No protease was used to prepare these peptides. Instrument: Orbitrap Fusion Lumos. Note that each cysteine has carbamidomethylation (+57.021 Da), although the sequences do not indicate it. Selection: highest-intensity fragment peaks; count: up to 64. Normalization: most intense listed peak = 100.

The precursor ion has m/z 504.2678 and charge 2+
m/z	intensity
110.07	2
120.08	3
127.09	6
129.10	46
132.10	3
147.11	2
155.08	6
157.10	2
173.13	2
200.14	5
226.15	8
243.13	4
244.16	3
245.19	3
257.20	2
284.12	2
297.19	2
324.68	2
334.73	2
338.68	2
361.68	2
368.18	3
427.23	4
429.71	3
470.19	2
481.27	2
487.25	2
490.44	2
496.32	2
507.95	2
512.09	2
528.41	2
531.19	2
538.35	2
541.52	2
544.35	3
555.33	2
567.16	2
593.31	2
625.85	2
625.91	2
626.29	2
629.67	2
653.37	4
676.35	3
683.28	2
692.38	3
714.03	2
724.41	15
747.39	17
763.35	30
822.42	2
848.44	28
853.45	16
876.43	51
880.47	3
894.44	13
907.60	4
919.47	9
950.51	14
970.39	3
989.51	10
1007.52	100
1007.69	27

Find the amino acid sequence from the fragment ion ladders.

The neutral mass calculated from the precursor m/z 504.2678 and charge 2+ is 1006.521 Da.

Starting from water plus a proton (19.018), the y series reads from the C-terminus:
y1 132.10: +113.08 = L/I
y2 245.19: +113.09 = L/I
y4 538.35: +293.16 = maybe H + R; order not shown
y5 653.37: +115.02 = D
y6 724.41: +71.04 = A
y7 853.45: +129.04 = E
y8 950.51: +97.06 = P
The last y ion falls 57.02 short of MH+, which corresponds to G

Starting from a proton (1.007), the b series reads from the N-terminus:
b2 155.08: +154.07 = maybe G + P; order not shown
b3 284.12: +129.04 = E
b? 470.19: +186.07 = maybe W, or A + D, or E + G; order not shown
b? 626.29: +156.10 = R
b? 763.35: +137.06 = H
b? 876.43: +113.08 = L/I
From the last b ion to the whole peptide (MH+ - H2O): 113.09 = L/I

The matched peptide is GPEADRHLL, calculated mass 1006.520 Da. Caveat: nothing in these steps tells L from I.

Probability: 0.99
Interpreted peaks:
- 132.10: y1
- 245.19: y2
- 538.35: y4
- 653.37: y5
- 724.41: y6
- 853.45: y7
- 427.23: y7++
- 950.51: y8
- 155.08: b2
- 284.12: b3
- 470.19: b5
- 626.29: b6
- 763.35: b7
- 876.43: b8
- 429.71: b8-H2O++
- 127.09: a2
- 848.44: a8
- 1007.52: p
- 110.07: H immonium